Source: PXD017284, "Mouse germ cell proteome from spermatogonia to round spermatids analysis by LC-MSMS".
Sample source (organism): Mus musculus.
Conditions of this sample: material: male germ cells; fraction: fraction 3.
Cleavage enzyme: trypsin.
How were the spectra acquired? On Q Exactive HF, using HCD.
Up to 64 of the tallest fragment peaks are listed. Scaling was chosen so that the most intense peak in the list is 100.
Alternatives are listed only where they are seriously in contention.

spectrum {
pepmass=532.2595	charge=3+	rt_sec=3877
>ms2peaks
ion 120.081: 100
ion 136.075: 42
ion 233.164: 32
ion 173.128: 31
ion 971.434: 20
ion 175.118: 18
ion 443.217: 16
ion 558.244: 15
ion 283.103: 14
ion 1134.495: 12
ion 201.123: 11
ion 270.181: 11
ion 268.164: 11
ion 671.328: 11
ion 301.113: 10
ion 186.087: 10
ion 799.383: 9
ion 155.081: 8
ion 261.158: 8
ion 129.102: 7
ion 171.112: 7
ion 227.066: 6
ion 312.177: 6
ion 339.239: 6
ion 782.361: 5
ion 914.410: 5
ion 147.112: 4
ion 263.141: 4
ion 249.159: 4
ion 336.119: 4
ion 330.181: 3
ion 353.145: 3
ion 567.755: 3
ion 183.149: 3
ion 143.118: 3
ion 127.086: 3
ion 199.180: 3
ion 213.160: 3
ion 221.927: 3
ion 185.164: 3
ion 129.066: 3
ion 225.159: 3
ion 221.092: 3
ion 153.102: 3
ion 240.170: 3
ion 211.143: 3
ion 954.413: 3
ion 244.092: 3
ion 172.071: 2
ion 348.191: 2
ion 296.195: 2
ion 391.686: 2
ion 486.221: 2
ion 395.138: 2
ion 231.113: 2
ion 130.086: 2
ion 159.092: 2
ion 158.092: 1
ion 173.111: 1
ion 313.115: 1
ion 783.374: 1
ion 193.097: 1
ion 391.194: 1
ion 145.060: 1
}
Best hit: FLSLYGDQLDMHR
How sure: very high, 99%
Competing matches: none close
Mass error: -2.7 ppm | Intensity explained: 72% | Bonds covered: 11 of 12 | Species: Mus musculus | Observed mass: 1593.757 Da
Fragment ions: 175.12 = y1+ +R | 312.18 = y2+ +H | 443.22 = y3+ +M | 558.24 = y4+ +D | 671.33 = y5+ +L | 799.38 = y6+ +Q | 914.41 = y7+ +D | 971.43 = y8+ +G | 486.22 = y8++ | 1134.50 = y9+ +Y | 567.76 = y9++ | 261.16 = b2+ +FL | 348.19 = b3+ +S | 158.09 = y1-NH3+ | 782.36 = y6-NH3+ | 391.19 = y6-H2O++ | 391.69 = y6-NH3++ | 954.41 = y8-NH3+ | 330.18 = b3-H2O+ | 233.16 = a2+ | 173.13 = LS-CO internal | 193.10 = YG-CO internal | 201.12 = LS internal | 221.09 = YG internal | 244.09 = DQ internal | 301.11 = GDQ internal | 336.12 = YGD internal | 120.08 = immonium F | 136.08 = immonium Y